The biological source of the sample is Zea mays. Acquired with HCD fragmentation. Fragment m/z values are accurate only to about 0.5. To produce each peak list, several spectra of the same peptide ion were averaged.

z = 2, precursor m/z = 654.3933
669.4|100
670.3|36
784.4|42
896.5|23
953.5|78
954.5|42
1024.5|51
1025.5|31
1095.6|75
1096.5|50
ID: VLAAGINPVQVAR (prob. 0.90)
Molecular formula: C58H102N18O16
Calculated monoisotopic mass: 1306.7721 Da
Intensity explained: 92%
Ion assignments:
- 669.4: y6
- 670.3: y6+i
- 896.5: y8
- 953.5: y9
- 954.5: y9+i
- 1024.5: y10
- 1025.5: y10+i
- 1095.6: y11
- 1096.5: y11+i